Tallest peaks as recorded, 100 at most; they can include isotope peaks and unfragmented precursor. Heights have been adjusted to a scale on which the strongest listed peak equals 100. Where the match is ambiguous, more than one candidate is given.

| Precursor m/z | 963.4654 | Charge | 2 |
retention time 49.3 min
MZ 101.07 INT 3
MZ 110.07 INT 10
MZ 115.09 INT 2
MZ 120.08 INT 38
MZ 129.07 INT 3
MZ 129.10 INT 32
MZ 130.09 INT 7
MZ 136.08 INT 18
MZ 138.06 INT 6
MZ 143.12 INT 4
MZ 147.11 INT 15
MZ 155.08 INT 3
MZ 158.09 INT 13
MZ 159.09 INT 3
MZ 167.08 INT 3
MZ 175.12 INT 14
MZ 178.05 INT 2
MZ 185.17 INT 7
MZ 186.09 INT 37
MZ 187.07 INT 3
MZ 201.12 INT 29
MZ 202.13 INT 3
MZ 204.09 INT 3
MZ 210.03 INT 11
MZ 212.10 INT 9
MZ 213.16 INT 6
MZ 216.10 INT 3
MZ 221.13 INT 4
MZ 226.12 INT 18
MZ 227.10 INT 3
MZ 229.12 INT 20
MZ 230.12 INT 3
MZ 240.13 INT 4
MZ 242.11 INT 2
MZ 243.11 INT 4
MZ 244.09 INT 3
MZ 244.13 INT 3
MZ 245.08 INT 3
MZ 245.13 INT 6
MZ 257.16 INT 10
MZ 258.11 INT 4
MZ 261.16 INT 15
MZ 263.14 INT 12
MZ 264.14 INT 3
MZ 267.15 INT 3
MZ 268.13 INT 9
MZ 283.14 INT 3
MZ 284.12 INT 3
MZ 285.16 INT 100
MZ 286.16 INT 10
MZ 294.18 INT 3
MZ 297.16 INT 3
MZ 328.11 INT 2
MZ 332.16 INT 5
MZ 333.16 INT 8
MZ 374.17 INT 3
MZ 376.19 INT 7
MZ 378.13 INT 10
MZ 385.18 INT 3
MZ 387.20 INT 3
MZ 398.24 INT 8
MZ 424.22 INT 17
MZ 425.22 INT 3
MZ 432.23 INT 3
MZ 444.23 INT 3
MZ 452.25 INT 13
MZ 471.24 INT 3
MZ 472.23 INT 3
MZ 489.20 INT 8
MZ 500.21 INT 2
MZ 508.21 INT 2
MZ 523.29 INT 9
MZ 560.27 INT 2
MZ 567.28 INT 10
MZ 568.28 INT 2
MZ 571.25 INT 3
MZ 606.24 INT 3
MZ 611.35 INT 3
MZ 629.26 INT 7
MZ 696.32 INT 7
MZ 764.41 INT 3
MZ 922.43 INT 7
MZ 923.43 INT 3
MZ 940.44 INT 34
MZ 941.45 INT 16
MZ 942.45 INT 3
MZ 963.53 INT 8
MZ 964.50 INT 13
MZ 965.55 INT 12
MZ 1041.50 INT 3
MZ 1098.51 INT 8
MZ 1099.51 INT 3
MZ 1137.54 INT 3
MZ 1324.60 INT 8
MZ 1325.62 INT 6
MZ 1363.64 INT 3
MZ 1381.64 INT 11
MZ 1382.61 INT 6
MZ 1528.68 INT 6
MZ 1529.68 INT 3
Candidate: NAVIFGPEGTPFEDGTFK
ID confidence: 99%
Monoisotopic mass: 1924.9207 Da
Mass error: -2.3 ppm
Intensity explained: 54%
Bond coverage: 13 of 17
Observed mass: 1924.916 Da
Annotated peaks: 147.11 = y1 | 294.18 = y2 | 452.25 = y4 | 567.28 = y5 | 696.32 = y6 | 940.44 = y8 | 1041.50 = y9 | 1098.51 = y10 | 1324.60 = y12 | 1381.64 = y13 | 1528.68 = y14 | 186.09 = b2 | 285.16 = b3 | 398.24 = b4 | 129.10 = y1-H2O | 130.09 = y1-NH3 | 922.43 = y8-H2O | 267.15 = b3-H2O | 268.13 = b3-NH3 | 158.09 = a2 | 257.16 = a3 | 155.08 = internal GP | 185.17 = internal VI-CO | 187.07 = internal EG | 213.16 = internal VI | 227.10 = internal PE | 245.08 = internal ED | 245.13 = internal PF | 284.12 = internal GPE | 374.17 = internal PFE | 489.20 = internal PFED | 120.08 = imm. F | 568.28 = y5 isotope | 923.43 = y8-H2O isotope | 941.45 = y8 isotope | 942.45 = y8 2nd isotope | 1099.51 = y10 isotope | 1529.68 = y14 isotope

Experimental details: The analysed material came from Homo sapiens. Conditions of this sample: material: ejaculated spermatozoa. Spectra were acquired by HCD fragmentation.